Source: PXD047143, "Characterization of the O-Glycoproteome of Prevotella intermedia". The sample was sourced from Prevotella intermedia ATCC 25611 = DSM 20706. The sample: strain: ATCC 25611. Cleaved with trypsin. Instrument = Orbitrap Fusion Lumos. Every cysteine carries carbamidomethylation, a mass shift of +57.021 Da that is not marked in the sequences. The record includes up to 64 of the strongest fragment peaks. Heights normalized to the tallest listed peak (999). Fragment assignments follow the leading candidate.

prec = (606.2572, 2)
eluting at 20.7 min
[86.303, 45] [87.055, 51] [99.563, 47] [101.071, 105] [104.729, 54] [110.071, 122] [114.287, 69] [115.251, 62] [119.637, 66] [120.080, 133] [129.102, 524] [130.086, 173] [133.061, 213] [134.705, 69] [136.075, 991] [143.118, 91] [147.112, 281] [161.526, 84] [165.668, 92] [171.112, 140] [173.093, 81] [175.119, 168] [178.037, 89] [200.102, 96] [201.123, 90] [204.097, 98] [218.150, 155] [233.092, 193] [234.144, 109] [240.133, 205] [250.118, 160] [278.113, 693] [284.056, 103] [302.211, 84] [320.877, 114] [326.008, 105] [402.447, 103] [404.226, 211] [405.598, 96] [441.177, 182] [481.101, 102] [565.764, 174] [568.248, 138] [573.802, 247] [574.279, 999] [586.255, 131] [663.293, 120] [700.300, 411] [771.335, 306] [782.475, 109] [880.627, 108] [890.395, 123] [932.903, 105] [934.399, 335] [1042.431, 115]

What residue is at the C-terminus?
N = asparagine.

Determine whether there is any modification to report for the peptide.
No, none to report.

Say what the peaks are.
136.075 [imm(Y)] | 278.113 [b2] | 700.300 [y8] | 934.399 [y10] | 771.335 [y9] | 133.061 [y1] | 441.177 [b3] | 250.118 [a2] | 568.248 [y6-H2O] | 586.255 [y6] | 110.071 [imm(H)] | 204.097 [y2] | 87.055 [imm(N)]

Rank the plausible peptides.
YNYAGGHSGTAN
Assignment confidence: 99%
Other contenders: n/a

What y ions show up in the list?
y1, y2, y6, y8, y9 and y10.

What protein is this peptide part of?
Uncharacterized protein (CTI18_08640, A0A2G8ICX7), residues 198 to 209 (other genes whose proteins hold it: 13).

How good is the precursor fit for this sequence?
Error -0.4 ppm vs. calculated m/z 606.2574.